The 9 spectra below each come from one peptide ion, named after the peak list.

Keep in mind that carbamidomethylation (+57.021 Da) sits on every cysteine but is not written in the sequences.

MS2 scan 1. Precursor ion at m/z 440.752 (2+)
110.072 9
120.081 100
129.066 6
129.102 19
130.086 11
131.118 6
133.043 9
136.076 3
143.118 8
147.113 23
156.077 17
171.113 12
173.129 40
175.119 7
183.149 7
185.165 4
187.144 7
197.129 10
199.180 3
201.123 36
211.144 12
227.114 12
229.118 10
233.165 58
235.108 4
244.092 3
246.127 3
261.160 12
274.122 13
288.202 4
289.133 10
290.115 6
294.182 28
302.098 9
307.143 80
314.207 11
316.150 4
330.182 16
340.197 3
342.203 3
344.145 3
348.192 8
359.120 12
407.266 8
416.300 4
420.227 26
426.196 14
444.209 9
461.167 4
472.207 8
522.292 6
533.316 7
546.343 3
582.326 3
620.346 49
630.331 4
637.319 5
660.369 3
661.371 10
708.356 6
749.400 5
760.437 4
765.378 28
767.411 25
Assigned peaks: y1 +K at 147.113 | y2 +C at 307.143 | y3 +L at 420.227 | y4 +L at 533.316 | y5 +S at 620.346 | y6 +F at 767.411 | b2 +IF at 261.160 | b3 +S at 348.192 | y1-H2O at 129.102 | y1-NH3 at 130.086 | y2-H2O at 289.133 | y2-NH3 at 290.115 | y6-H2O at 749.400 | b3-H2O at 330.182 | a2 at 233.165 | SL-CO internal at 173.129 | SL internal at 201.123 | FS internal at 235.108 | LC-CO internal at 246.127 | LC internal at 274.122 | SLL internal at 314.207 | imm F at 120.081 | imm C(cam) at 133.043
Proposed peptides:
1. IFSLLCK (confidence 0.99)
Monoisotopic mass: 879.4888 Da; Residues whose order the peaks leave open: none

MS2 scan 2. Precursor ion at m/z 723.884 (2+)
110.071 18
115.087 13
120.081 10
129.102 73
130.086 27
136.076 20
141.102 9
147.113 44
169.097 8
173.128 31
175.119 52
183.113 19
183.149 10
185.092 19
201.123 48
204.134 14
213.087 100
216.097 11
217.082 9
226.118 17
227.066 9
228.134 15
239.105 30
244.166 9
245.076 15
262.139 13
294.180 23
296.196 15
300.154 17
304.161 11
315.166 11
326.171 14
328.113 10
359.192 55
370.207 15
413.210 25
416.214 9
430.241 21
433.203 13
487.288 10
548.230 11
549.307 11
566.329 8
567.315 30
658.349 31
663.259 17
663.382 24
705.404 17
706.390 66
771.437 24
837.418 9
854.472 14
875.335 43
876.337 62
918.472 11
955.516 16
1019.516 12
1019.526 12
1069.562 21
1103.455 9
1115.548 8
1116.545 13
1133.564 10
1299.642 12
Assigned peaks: y1 +K at 147.113 | y2 +D at 262.139 | y3 +P at 359.192 | y4 +K at 487.288 | y6 +GN at 658.349 | y7 +L at 771.437 | y8 +M[+15.9949] at 918.472 | y9 +T at 1019.516 | y10 +N at 1133.564 | b2 +LS at 201.123 | y1-H2O at 129.102 | y1-NH3 at 130.086 | y8-CH4SO at 854.472 | y9-CH4SO at 955.516 | y10-CH4SO at 1069.562 | y10-H2O at 1115.548 | y10-NH3 at 1116.545 | b2-H2O at 183.113 | b3-H2O at 296.196 | a2 at 173.128 | SLN internal at 315.166 | SLNT internal at 416.214
Proposed peptides:
1. LSLNTM[+15.9949]LGNKPDK (confidence 0.99)
Monoisotopic mass: 1445.7548 Da; Residues whose order the peaks leave open: L1-S2, G8-N9

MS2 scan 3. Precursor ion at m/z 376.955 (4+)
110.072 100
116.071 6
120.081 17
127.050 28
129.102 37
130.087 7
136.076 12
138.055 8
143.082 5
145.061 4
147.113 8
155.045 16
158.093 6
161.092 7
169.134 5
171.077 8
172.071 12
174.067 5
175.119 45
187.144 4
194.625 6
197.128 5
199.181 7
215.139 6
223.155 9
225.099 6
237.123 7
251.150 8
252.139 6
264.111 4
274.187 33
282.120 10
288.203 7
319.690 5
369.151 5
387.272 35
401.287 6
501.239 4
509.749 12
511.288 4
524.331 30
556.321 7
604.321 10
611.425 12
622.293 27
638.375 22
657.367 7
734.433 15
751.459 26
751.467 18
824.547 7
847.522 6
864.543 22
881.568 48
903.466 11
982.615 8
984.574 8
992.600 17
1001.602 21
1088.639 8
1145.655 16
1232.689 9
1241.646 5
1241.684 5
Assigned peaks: y1 +R at 175.119 | y2 +V at 274.187 | y3 +L at 387.272 | y4 +H at 524.331 | y5 +N at 638.375 | y5²⁺ at 319.690 | y6 +I at 751.459 | y7 +I at 864.543 | y8 +H at 1001.602 | y9 +S at 1088.639 | y10 +G at 1145.655 | y11 +S at 1232.689 | b2 +GN at 172.071 | y1-NH3 at 158.093 | y6-NH3 at 734.433 | y7-NH3 at 847.522 | y8-NH3 at 984.574 | b2-NH3 at 155.045 | SG-H2O internal at 127.050 | SG internal at 145.061 | HI-CO internal at 223.155 | SH internal at 225.099 | HI internal at 251.150 | GSH-H2O internal at 264.111 | GSH internal at 282.120 | SGSH internal at 369.151 | imm H at 110.072
Proposed peptides:
1. GNTSGSHIINHLVR (confidence 0.99)
Monoisotopic mass: 1503.7906 Da; Residues whose order the peaks leave open: G1-N2

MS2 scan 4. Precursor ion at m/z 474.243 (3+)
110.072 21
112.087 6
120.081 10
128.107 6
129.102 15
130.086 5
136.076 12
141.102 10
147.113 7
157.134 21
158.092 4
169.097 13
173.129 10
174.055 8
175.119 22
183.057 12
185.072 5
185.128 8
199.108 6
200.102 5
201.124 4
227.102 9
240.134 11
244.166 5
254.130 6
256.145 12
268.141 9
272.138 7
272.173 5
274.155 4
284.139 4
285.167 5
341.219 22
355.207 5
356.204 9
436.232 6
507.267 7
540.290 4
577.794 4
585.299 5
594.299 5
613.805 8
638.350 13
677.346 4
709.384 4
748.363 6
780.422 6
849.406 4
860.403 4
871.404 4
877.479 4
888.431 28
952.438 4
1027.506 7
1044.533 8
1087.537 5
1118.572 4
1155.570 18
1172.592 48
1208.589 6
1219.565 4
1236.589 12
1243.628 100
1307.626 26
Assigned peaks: y1 +R at 175.119 | y3 +FN at 436.232 | y4 +A at 507.267 | y5 +S at 594.299 | y8 +PM[+15.9949]N at 952.438 | y10 +QR at 1236.589 | y11 +A at 1307.626 | b2 +IA at 185.128 | y1-NH3 at 158.092 | y2-NH3 at 272.138 | y8-CH4SO at 888.431 | y9-CH4SO at 1044.533 | y10-CH4SO at 1172.592 | y10-NH3 at 1219.565 | y11-CH4SO at 1243.628 | a2 at 157.134 | imm R-NH3 at 112.087 | imm F at 120.081
Proposed peptides:
1. IAQRPM[+15.9949]NSAFNR (confidence 0.99)
Monoisotopic mass: 1419.7041 Da; Residues whose order the peaks leave open: Q3-R4, P5-N7, F10-N11

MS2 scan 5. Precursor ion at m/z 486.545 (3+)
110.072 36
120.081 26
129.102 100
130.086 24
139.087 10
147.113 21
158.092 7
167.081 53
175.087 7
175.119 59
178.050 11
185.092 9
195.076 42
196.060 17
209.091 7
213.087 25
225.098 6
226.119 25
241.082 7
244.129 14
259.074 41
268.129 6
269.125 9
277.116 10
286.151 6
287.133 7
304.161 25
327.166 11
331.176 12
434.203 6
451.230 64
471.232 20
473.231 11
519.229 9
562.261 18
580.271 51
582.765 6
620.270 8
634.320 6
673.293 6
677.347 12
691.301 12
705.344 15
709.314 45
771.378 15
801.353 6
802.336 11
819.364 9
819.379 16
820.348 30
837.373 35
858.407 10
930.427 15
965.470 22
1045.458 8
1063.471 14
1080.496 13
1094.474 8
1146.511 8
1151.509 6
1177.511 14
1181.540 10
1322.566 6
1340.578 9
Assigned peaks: y1 +R at 175.119 | y2 +E at 304.161 | y3 +F at 451.230 | y3²⁺ at 226.119 | y4 +E at 580.271 | y5 +E at 709.314 | y6 +Q at 837.373 | y7 +K at 965.470 | y8 +D at 1080.496 | y9 +T at 1181.540 | y1-NH3 at 158.092 | y2-H2O at 286.151 | y2-NH3 at 287.133 | y3-NH3 at 434.203 | y4-H2O at 562.261 | y5-H2O at 691.301 | y6-H2O at 819.364 | y6-NH3 at 820.348 | y8-NH3 at 1063.471 | y9-NH3²⁺ at 582.765 | b2-CH4SO at 213.087 | b2-H2O at 259.074 | DK internal at 244.129 | EF internal at 277.116 | TDKQ internal at 473.231 | imm F at 120.081
Proposed peptides:
1. EM[+15.9949]TDKQEEFER (confidence 0.99)
Monoisotopic mass: 1456.6140 Da; Residues whose order the peaks leave open: E1-M2

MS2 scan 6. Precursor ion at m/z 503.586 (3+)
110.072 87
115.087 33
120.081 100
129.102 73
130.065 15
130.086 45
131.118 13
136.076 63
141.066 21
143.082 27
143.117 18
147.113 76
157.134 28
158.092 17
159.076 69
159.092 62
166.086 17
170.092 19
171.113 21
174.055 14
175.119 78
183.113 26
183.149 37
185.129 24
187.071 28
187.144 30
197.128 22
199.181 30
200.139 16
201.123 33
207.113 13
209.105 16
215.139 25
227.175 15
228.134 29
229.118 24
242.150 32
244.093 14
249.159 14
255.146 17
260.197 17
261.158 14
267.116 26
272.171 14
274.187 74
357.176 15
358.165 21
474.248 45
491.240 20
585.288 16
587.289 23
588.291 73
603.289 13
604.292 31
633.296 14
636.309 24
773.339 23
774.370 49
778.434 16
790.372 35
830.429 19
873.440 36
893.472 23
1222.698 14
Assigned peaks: y1 +R at 175.119 | y4 +GMQ at 491.240 | y5 +P at 588.291 | y6 +W at 774.370 | y7 +V at 873.440 | b2 +DA at 187.071 | b6 at 636.309 | y1-NH3 at 158.092 | a2 at 159.076 | imm H at 110.072 | imm W at 159.092
Proposed peptides:
1. DALQAHVWPGMQR (confidence 0.99)
Monoisotopic mass: 1507.7354 Da; Residues whose order the peaks leave open: D1-A2, L3-H6, G10-Q12

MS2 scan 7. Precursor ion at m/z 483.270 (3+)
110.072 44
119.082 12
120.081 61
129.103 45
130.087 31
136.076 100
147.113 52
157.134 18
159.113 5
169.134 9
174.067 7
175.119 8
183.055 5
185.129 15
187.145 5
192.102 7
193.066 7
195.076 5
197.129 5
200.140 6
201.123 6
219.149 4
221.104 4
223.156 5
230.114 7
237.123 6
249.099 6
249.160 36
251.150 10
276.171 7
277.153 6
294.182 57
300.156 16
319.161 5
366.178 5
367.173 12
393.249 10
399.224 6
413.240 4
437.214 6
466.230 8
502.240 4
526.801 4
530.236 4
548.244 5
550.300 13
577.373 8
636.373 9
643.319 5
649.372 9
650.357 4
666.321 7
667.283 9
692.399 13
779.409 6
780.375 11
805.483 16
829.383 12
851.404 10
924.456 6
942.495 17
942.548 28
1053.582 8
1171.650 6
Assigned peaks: y1 +K at 147.113 | y2 +F at 294.182 | y3 +V at 393.249 | y3²⁺ at 197.129 | y5 +AL at 577.373 | y6 +D at 692.399 | y7 +L at 805.483 | y8 +H at 942.548 | y10 +TQ at 1171.650 | b2 +IY at 277.153 | b5 +TQH at 643.319 | y1-H2O at 129.103 | y1-NH3 at 130.087 | y2-H2O at 276.171 | y9-NH3 at 1053.582 | y9-H2O²⁺ at 526.801 | b8-H2O at 924.456 | a2 at 249.160 | AL-CO internal at 157.134 | AL internal at 185.129 | HL-CO internal at 223.156 | TQ internal at 230.114 | HL internal at 251.150 | LDA internal at 300.156 | HLD internal at 366.178 | TQH internal at 367.173 | DALV internal at 399.224 | LDAL internal at 413.240 | HLDA internal at 437.214 | YTQH internal at 530.236 | imm H at 110.072 | imm F at 120.081 | imm Y at 136.076
Proposed peptides:
1. IYTQHLDALVFK (confidence 0.99)
Monoisotopic mass: 1446.7871 Da; Residues whose order the peaks leave open: I1-Y2, T3-Q4, A8-L9

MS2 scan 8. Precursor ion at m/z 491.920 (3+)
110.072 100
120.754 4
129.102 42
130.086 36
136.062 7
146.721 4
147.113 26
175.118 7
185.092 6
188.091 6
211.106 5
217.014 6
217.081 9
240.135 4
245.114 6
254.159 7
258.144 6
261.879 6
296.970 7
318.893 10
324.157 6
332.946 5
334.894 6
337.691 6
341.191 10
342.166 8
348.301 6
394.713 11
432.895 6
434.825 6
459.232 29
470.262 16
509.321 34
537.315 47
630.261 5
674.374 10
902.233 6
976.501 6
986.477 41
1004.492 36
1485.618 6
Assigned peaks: y1 +K at 147.113 | y4 +PPE at 470.262 | b2 +RP at 254.159 | b3 +S at 341.191 | b5 +PV at 537.315 | b6 +H at 674.374 | b6²⁺ at 337.691 | b7²⁺ +N at 394.713 | b8²⁺ +E at 459.232 | b9 +S at 1004.492 | y1-H2O at 129.102 | y1-NH3 at 130.086 | y2-H2O at 258.144 | b9-H2O at 986.477 | a5 at 509.321 | a9 at 976.501 | PS internal at 185.092 | ES internal at 217.081 | PPE internal at 324.157 | imm H at 110.072
Proposed peptides:
1. RPSPVHNESPPEK (confidence 0.99)
Monoisotopic mass: 1472.7372 Da; Residues whose order the peaks leave open: R1-P2, P4-V5, P10-E12

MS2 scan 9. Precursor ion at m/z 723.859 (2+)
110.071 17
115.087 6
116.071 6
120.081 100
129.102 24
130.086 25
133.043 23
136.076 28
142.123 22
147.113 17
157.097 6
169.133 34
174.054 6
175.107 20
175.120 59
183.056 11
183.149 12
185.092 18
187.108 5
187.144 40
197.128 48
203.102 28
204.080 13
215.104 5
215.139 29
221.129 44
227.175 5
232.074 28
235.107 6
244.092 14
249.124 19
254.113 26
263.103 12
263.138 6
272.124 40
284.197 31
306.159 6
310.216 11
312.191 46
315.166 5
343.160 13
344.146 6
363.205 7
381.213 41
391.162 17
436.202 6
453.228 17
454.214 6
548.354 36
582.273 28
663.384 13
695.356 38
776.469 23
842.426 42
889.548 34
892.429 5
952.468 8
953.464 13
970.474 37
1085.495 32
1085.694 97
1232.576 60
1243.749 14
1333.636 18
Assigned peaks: y1 +R at 175.120 | y2 +M at 306.159 | y3 +F at 453.228 | y4 +E at 582.273 | y5 +I at 695.356 | y6 +F at 842.426 | y7 +Q at 970.474 | y8 +D at 1085.495 | y9 +F at 1232.576 | y10 +T at 1333.636 | b2 +IT at 215.139 | y3-NH3 at 436.202 | y7-H2O at 952.468 | y7-NH3 at 953.464 | b2-H2O at 197.128 | a2 at 187.144 | FDQ internal at 391.162 | imm F at 120.081
Proposed peptides:
1. ITFDQFIEFMR (confidence 0.99)
Monoisotopic mass: 1445.7013 Da; Residues whose order the peaks leave open: none

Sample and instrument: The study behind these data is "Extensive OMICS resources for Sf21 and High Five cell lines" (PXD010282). Organisms in this study: Spodoptera frugiperda and Trichoplusia ni. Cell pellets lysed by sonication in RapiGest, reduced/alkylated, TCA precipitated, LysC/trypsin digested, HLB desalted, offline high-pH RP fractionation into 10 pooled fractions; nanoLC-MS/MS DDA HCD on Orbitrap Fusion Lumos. Digested with trypsin. Fragment peaks have been charge-reduced to 1+ wherever their charge could be determined.